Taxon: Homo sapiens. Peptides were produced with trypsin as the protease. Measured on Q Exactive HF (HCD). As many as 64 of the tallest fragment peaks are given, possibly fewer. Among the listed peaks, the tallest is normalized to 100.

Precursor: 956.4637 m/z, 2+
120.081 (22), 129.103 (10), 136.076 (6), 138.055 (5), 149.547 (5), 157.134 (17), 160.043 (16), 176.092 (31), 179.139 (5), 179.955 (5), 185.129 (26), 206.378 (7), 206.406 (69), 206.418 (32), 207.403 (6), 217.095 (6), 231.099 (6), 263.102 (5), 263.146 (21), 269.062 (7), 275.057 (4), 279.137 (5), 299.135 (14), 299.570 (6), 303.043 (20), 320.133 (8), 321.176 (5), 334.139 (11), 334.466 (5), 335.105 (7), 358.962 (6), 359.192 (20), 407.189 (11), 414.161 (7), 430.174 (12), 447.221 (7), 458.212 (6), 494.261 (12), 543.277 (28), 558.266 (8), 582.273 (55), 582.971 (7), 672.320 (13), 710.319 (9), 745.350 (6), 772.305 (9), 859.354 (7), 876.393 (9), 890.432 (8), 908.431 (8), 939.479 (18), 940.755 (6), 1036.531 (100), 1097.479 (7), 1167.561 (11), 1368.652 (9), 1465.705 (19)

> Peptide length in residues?
It has 18 residues.

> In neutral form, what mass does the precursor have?
1910.913 Da, i.e. (m/z − 1.00728) × 2.

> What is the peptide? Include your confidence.
LAFDPSNMPPGIEPSPDK
Match probability: 99%
Not ruled out: none in contention

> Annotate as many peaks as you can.
y10: 1036.531
y5: 543.277
b2: 185.129
immonium F: 120.081
y3: 359.192
y14: 1465.705
y9: 939.479
a2: 157.134
PSN internal: 299.135
y6: 672.320
PPGIE internal: 494.261
PSNM internal: 430.174
AFD internal: 334.139
y1-H2O: 129.103
b8: 876.393
y13: 1368.652
b4: 447.221
DPSN internal: 414.161
b7: 745.350

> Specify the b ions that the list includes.
b2, b4, b7 and b8.

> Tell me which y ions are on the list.
y3, y5, y6, y9, y10, y13 and y14.